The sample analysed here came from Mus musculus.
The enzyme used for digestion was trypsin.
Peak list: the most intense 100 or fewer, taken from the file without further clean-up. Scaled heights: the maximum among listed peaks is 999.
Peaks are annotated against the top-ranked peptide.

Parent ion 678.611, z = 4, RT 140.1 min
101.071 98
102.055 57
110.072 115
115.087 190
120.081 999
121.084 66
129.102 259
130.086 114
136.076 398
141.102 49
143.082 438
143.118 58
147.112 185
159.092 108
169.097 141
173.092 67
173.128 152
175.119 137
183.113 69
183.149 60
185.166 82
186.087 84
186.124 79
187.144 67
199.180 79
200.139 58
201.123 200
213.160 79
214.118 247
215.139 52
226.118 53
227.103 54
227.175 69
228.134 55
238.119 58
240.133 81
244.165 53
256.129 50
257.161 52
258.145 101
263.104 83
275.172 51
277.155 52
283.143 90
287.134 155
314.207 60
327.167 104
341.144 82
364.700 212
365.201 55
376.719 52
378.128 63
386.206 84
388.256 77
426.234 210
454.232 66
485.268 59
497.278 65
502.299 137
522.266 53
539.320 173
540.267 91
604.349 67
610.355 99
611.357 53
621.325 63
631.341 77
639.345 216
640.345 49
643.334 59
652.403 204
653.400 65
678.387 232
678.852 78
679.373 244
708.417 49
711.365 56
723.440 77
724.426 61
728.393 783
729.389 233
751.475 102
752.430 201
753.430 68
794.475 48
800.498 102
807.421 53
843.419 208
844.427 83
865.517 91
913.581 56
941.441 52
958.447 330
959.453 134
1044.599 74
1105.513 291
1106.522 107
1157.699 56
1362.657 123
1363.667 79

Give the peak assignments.
101.071: imm(Q); 102.055: imm(E); 115.087: a2; 120.081: imm(F); 121.084: imm(F) M+1; 129.102: y1-H2O; 130.086: y1-NH3; 141.102: AP-CO internal; 143.082: b2; 147.112: y1; 169.097: AP internal; 173.092: TA internal; 173.128: VT-CO internal; 183.113: VT-H2O internal; 185.166: VL-CO internal; 186.087: AN internal; 186.124: a3; 199.180: LL-CO internal; 200.139: NL-CO internal; 201.123: VT internal; 213.160: VL internal; 214.118: b3; 226.118: APG internal; 227.103: PE internal; 227.175: LL internal; 228.134: NL internal; 238.119: PGT-H2O internal; 240.133: AAP internal; 256.129: PGT internal; 257.161: y2-H2O; 258.145: y2-NH3; 263.104: FD internal; 275.172: y2; 287.134: TAN internal; 314.207: LVT internal; 327.167: APGT internal; 341.144: PEN internal; 364.700: y6 2+; 365.201: y6 2+ M+1; 378.128: FDD internal; 386.206: VTAN internal; 388.256: y3; 426.234: PGTAV internal; 454.232: PENL internal; 485.268: y4-NH3; 502.299: y4; 522.266: b7-H2O; 539.320: PGTAVL internal; 631.341: y5; 639.345: b8; 640.345: b8 M+1; 711.365: y6-NH3; 728.393: y6; 752.430: b9; 753.430: b9 M+1; 843.419: y7; 844.427: y7 M+1; 865.517: b10; 958.447: y8; 959.453: y8 M+1; 1105.513: y9; 1106.522: y9 M+1; 1362.657: y12; 1363.667: y12 M+1

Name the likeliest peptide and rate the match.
{"AAAPGTAVLLVTANVGSLFDDPENLQK": "very strong"}

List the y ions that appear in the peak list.
y1, y2, y3, y4, y5, y6, y7, y8, y9 and y12.

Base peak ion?
m/z 120.081 is identified as imm(F), representing the immonium ion of phenylalanine.